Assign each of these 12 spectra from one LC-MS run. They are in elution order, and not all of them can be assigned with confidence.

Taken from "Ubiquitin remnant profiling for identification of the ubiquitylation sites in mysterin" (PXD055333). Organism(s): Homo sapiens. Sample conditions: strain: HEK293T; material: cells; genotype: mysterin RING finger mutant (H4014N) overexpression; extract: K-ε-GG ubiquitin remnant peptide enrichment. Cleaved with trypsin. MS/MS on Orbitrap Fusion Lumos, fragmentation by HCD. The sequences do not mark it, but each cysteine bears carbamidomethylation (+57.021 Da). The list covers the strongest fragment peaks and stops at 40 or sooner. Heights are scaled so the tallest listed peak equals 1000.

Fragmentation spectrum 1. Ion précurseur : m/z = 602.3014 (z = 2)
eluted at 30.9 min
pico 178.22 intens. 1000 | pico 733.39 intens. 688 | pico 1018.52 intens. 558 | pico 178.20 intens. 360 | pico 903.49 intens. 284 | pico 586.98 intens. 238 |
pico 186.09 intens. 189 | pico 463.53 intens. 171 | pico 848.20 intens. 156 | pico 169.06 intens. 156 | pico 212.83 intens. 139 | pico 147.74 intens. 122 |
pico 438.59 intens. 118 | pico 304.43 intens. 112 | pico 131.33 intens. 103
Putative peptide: GQDGIGSK(gg)AEK (prob. 80%) or GQDGIGSKAEK(gg) (prob. 10%)
Positional isomers that this scan does not fully resolve.
Protein: Poly [ADP-ribose] polymerase 1 (PARP1, P09874); Taxon: Homo sapiens; Observed mass: 1202.588 Da
Fragment annotation under the best match: 169.06 is b2-NH3, 186.09 is b2, 733.39 is y6, 903.49 is y8, 1018.52 is y9

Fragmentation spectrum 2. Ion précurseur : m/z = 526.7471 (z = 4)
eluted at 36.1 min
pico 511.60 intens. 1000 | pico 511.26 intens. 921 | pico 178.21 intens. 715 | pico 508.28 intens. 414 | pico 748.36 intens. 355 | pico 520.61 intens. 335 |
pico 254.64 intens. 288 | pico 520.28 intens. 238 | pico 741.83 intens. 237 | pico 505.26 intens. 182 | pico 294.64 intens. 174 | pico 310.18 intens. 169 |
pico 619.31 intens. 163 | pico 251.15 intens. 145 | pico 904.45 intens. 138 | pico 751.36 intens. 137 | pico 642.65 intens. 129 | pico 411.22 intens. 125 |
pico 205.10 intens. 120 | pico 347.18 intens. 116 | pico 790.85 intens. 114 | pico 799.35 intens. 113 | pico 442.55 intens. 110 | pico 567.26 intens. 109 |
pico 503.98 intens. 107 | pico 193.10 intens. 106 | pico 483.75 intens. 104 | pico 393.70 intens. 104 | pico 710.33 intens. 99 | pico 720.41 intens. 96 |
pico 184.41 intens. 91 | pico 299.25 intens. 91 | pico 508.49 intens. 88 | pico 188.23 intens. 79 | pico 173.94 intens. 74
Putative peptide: HLNK(gg)M(ox)QNHGYENPTYK (prob. 90%)
Monoisotopic mass: 2102.9592 Da; Protein: Amyloid beta precursor like protein 2 (APLP2, Q06481); Taxon: Homo sapiens; Observed mass: 2102.959 Da; Order not shown by the fragments: H1-L2, N3-H8, G9-Y10, Y15-K16
Fragment annotation: 251.15 is b2, 254.64 is y4++, 310.18 is y2, 347.18 is b3-H2O, 411.22 is y3, 508.28 is y4, 567.26 is b8++, 741.83 is b11++, 751.36 is y6

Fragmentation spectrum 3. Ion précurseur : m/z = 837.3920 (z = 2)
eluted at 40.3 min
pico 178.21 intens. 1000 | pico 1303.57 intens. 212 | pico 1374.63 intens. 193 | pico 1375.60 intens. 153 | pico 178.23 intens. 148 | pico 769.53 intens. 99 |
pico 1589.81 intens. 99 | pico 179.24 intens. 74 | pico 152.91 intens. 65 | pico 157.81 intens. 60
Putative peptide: GK(gg)ADGGAEYATYQTK (prob. 60%)
Observed mass: 1672.769 Da
Fragment annotation: 1303.57 is y12, 1374.63 is y13

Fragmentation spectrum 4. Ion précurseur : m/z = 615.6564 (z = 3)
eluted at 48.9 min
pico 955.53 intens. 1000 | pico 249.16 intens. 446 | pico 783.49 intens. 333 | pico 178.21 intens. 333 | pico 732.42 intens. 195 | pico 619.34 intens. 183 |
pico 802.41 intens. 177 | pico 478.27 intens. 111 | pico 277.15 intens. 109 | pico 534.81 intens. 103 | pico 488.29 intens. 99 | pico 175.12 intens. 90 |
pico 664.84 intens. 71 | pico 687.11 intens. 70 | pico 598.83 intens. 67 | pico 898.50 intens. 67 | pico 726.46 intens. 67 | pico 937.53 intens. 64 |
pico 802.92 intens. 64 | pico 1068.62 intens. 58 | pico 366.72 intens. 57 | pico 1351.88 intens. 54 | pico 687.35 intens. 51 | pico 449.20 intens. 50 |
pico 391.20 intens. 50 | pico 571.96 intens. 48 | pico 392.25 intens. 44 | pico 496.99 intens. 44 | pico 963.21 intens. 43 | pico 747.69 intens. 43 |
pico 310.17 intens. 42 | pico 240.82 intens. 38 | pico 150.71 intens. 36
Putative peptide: IQK(gg)EEEEILMANKR (prob. 90%)
Monoisotopic mass: 1843.9462 Da; Protein: Angiomotin (AMOT, Q4VCS5); Taxon: Homo sapiens; Observed mass: 1843.947 Da; Order not shown by the fragments: I1-Q2, K3-I8, A11-K13
Fragment annotation: 175.12 is y1, 310.17 is y5++, 366.72 is y6++, 488.29 is y4, 619.34 is y5, 732.42 is y6, 802.41 is y12++

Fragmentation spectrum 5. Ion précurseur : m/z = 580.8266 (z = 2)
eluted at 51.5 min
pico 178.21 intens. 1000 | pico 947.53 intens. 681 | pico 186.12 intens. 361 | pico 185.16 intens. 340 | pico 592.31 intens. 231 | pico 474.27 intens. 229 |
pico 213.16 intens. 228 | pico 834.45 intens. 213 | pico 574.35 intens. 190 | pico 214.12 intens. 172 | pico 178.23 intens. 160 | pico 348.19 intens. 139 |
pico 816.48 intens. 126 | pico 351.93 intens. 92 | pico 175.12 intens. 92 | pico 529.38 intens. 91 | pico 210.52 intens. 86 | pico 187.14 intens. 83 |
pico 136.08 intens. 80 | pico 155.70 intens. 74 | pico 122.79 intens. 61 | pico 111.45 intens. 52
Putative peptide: NVMK(gg)LLGSGK (prob. 90%)
Monoisotopic mass: 1159.6383 Da; Protein: Serine/threonine-protein kinase N2 (PKN2, Q16513); Taxon: Homo sapiens; Observed mass: 1159.639 Da; Order not shown by the fragments: N1-V2, G7-K10
Fragment annotation: 186.12 is a2, 214.12 is b2, 348.19 is y4, 474.27 is y8++, 574.35 is y6, 816.48 is y7, 947.53 is y8

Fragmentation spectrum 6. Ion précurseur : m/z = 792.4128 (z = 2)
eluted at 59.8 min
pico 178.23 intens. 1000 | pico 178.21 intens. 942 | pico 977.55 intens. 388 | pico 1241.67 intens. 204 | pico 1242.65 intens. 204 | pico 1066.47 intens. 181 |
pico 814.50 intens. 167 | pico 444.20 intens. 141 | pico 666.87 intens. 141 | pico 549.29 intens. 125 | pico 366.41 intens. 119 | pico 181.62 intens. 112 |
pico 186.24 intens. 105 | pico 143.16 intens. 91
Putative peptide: DVQTYYGQVLK(gg)R (prob. 90%)
Monoisotopic mass: 1582.8104 Da; Protein: Arsenite methyltransferase (AS3MT, Q9HBK9); Taxon: Homo sapiens; Observed mass: 1582.811 Da; Order not shown by the fragments: D1-Q3, T4-Y5, G7-R12
Fragment annotation: 814.50 is y6, 977.55 is y7, 1241.67 is y9

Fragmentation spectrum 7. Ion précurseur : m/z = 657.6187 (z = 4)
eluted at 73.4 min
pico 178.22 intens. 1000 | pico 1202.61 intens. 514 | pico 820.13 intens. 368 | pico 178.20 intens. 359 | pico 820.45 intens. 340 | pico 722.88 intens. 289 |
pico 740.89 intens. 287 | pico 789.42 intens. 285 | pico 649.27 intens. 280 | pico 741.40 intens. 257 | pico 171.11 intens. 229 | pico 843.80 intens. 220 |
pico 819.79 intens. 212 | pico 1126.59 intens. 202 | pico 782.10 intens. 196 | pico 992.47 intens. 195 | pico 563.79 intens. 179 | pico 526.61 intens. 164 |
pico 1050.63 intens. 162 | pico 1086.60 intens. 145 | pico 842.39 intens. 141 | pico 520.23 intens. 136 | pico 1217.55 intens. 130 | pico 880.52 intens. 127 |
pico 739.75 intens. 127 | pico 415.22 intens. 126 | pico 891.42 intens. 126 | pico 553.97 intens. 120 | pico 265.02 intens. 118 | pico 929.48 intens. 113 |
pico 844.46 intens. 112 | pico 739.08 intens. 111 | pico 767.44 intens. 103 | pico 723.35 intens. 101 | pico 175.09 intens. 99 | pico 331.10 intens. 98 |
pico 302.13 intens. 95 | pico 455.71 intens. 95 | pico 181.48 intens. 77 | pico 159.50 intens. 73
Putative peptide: VALEGLRPTIPPGISPHVCKLMK(gg) (prob. 50%) or VALEGLRPTIPPGISPHVCK(gg)LMK (prob. 40%)
Positional isomers that this scan does not fully resolve.
Protein: Scaffold protein ILK (ILK, Q13418); Taxon: Homo sapiens; Observed mass: 2626.446 Da
Fragment annotation under the best match: 171.11 is b2, 526.61 is y13+++, 563.79 is y8++, 739.08 is y19+++, 740.89 is y12++, 782.10 is y20+++, 789.42 is y13++, 819.79 is y21+++, 820.13 is y21+++ iso1, 1050.63 is b10, 1126.59 is y8

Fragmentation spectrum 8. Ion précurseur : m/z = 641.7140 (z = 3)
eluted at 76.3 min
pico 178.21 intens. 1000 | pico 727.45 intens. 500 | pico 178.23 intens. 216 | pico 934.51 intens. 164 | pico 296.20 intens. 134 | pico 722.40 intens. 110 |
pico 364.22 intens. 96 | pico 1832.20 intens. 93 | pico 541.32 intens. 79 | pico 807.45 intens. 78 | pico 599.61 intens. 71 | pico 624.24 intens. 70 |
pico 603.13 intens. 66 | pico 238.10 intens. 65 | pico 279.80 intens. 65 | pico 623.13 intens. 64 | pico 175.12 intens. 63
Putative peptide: VTLVVGASQDIIPQLK(gg)K (prob. 50%) or VTLVVGASQDIIPQLKK(gg) (prob. 10%)
Positional isomers that this scan does not fully resolve.
Observed mass: 1922.120 Da
Fragment annotation under the best match: 296.20 is b3-H2O, 364.22 is y5++, 727.45 is b8

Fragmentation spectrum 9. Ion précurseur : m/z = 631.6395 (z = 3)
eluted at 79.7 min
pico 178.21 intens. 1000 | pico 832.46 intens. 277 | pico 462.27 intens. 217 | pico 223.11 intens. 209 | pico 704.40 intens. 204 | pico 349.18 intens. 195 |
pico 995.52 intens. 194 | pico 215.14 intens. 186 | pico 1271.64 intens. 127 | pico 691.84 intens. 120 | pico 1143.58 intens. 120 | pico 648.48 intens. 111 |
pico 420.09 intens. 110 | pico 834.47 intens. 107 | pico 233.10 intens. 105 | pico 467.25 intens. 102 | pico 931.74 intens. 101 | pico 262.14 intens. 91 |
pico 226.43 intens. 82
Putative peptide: YSEIEEFYQK(gg)LSSR (prob. 90%)
Monoisotopic mass: 1891.8952 Da; Protein: HCLS1-binding protein 3 (HS1BP3, Q53T59); Taxon: Homo sapiens; Observed mass: 1891.897 Da; Order not shown by the fragments: Y1-E5, E6-F7, S12-R14
Fragment annotation: 223.11 is a2, 233.10 is b2-H2O, 349.18 is y3, 462.27 is y4, 691.84 is y10-H2O++, 704.40 is y5, 832.46 is y6, 995.52 is y7, 1271.64 is y9

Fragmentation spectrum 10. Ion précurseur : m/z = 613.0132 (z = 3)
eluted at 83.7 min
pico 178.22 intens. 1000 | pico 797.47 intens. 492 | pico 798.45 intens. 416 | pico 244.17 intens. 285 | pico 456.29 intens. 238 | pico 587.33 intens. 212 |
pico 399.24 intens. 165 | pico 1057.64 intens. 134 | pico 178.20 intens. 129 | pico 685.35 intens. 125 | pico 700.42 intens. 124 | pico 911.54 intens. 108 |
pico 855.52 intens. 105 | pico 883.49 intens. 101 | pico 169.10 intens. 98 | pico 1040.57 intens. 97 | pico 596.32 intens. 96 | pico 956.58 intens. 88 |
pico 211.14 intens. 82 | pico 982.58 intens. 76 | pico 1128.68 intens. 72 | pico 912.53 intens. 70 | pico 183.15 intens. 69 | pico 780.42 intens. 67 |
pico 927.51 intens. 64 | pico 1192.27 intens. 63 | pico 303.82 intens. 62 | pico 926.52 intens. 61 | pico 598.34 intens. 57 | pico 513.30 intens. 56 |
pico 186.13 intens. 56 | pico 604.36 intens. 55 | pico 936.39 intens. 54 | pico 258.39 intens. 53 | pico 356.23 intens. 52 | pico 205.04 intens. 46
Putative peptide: LK(gg)EAELLEPLMPAIR (prob. 99%)
Monoisotopic mass: 1836.0179 Da; Protein: Coatomer subunit beta (COPB1, P53618); Taxon: Homo sapiens; Observed mass: 1836.018 Da; Order not shown by the fragments: L1-K2, E3-E5, P12-R15
Fragment annotation: 356.23 is b2, 399.24 is y7++, 456.29 is y4, 587.33 is y5, 685.35 is b5, 700.42 is y6, 780.42 is b6-H2O, 797.47 is y7, 926.52 is y8, 1040.57 is b8

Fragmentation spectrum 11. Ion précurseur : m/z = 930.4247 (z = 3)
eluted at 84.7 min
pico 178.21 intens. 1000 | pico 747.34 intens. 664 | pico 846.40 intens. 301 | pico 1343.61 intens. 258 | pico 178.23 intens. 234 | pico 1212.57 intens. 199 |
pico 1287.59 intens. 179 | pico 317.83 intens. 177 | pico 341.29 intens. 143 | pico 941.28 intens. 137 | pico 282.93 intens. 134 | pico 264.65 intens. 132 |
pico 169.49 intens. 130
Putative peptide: K(gg)CLAWFYEYAGPDEVVGPEGMEK (prob. 60%)
Observed mass: 2788.252 Da
Fragment annotation: 747.34 is y7, 846.40 is y8, 1212.57 is b8, 1343.61 is y13

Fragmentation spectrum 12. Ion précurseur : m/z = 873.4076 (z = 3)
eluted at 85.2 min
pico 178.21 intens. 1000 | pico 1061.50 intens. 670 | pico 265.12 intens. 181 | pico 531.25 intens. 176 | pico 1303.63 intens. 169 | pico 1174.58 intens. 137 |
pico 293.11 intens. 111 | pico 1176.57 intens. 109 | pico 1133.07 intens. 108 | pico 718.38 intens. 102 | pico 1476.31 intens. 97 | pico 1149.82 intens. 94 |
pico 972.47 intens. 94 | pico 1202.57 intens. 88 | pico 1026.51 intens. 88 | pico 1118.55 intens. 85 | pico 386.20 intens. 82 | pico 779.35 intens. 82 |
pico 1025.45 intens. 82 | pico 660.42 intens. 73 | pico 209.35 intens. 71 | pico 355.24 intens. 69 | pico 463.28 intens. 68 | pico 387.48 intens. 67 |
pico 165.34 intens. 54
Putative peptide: EYFGGFGEVESIELPMDNK(gg)TNK (prob. 55%)
Observed mass: 2617.201 Da
Fragment annotation: 265.12 is a2, 293.11 is b2, 531.25 is y8++, 718.38 is y5, 1061.50 is y8, 1174.58 is y9, 1303.63 is y10